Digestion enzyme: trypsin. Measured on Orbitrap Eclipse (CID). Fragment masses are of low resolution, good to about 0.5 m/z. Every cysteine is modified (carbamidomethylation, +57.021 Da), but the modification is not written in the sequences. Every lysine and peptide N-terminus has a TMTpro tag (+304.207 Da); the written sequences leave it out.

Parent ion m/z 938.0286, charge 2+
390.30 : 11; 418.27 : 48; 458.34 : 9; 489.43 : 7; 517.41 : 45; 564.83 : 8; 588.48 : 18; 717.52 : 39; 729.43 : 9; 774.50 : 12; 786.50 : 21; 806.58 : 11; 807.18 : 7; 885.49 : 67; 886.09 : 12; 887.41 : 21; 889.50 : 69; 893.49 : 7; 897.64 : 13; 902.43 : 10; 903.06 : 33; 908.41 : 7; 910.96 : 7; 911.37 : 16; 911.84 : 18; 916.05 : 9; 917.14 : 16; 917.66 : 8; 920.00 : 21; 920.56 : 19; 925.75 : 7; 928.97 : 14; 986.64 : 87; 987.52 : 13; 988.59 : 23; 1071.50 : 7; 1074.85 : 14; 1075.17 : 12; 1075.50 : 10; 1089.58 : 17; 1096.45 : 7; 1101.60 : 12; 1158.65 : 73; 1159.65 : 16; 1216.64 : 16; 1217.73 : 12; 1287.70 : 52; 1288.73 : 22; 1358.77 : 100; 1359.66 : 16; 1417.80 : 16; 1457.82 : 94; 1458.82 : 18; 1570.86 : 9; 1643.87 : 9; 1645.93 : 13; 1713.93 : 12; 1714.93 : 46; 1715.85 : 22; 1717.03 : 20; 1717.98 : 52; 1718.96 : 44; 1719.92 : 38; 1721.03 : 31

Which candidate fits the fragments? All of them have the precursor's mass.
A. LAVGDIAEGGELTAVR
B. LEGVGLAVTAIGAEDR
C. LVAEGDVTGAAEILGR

C, namely LVAEGDVTGAAEILGR. For the b and y ions, the match counts are 6 for A, 3 for B and 21 for C.

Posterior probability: 99%
What each peak is: [(390.30, "a1"), (418.27, "b1"), (458.34, "y4"), (489.43, "a2"), (517.41, "b2"), (588.48, "b3"), (717.52, "b4"), (729.43, "y7"), (774.50, "b5"), (786.50, "y8"), (887.41, "y9"), (889.50, "b6"), (928.97, "p-H2O 2+"), (986.64, "y10"), (987.52, "y10 M+1"), (988.59, "b7"), (1071.50, "b8-H2O"), (1089.58, "b8"), (1101.60, "y11"), (1158.65, "y12"), (1159.65, "y12 M+1"), (1217.73, "b10"), (1287.70, "y13"), (1358.77, "y14"), (1359.66, "y14 M+1"), (1417.80, "b12"), (1457.82, "y15"), (1458.82, "y15 M+1"), (1643.87, "b14")]